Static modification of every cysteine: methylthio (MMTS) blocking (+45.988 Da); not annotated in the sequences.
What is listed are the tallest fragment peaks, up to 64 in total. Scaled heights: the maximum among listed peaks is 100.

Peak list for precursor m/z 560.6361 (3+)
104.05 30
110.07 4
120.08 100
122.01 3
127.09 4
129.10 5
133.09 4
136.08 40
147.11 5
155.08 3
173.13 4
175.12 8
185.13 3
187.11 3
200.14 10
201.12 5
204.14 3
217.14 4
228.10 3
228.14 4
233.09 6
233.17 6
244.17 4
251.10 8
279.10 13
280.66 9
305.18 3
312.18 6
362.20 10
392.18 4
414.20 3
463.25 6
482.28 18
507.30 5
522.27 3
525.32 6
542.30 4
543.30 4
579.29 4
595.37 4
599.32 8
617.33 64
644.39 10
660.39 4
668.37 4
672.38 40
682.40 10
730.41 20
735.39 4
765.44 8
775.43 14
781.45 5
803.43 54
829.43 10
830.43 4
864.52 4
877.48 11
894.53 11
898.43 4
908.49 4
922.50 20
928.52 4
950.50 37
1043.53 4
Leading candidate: RPIASFMFLGPTGTGK, probability 99%
Mods: none
Formula: C77H122N20O20S
Source protein: Heat shock protein 78, mitochondrial (HSP78, P33416)
Protein positions: 532-547
Taxon: Saccharomyces cerevisiae
Interpreted peaks:
  147.11 y1
  204.14 y2
  305.18 y3
  362.20 y4
  463.25 y5
  280.66 y6 2+
  617.33 y7
  730.41 y8
  877.48 y9
  525.32 b5
  672.38 b6
  803.43 b7
  950.50 b8
  129.10 y1-H2O
  187.11 y2-NH3
  599.32 y7-H2O
  175.12 b3-H2O 2+
  507.30 b5-H2O
  644.39 a6
  775.43 a7
  922.50 a8
  127.09 int GP-CO
  155.08 int GP
  185.13 int IA
  104.05 M immonium
  120.08 F immonium

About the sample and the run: Sampled organism(s): Saccharomyces cerevisiae. Digestion: trypsin.